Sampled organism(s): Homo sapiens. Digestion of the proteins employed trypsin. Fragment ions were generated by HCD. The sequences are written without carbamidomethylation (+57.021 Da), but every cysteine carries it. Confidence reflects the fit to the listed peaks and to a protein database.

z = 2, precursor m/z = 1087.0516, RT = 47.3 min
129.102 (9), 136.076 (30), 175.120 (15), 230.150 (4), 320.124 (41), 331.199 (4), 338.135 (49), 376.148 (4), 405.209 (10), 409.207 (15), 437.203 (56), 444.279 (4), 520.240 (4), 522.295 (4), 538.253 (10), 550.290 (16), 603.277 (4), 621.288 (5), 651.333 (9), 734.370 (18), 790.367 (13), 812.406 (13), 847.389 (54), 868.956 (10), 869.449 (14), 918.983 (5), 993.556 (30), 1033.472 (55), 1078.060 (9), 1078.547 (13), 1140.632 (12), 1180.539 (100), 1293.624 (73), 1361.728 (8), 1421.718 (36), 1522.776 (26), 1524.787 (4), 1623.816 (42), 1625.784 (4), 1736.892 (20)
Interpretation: SSYVITTKIFWGGQAETER, 99%
Error: +1.6 ppm; Matched intensity: 92%; Cleavages seen: 12 of 18; Residues whose order the peaks leave open: S1-Y3, G13-E16, T17-E18
Fragment matches: {"136.076": "immonium Y", "175.120": "y1", "230.150": "internal TK", "320.124": "b3-H2O", "331.199": "internal TTK", "338.135": "b3", "405.209": "y3", "409.207": "a4", "437.203": "b4", "444.279": "internal ITTK", "522.295": "a5", "550.290": "b5", "651.333": "b6", "734.370": "b7-H2O", "790.367": "y7", "812.406": "y14^2", "847.389": "y8", "868.956": "y15^2", "993.556": "b9", "1033.472": "y9", "1078.060": "prec-H2O^2", "1078.547": "prec-NH3^2", "1140.632": "b10", "1180.539": "y10", "1293.624": "y11", "1421.718": "y12", "1522.776": "y13", "1623.816": "y14", "1736.892": "y15"}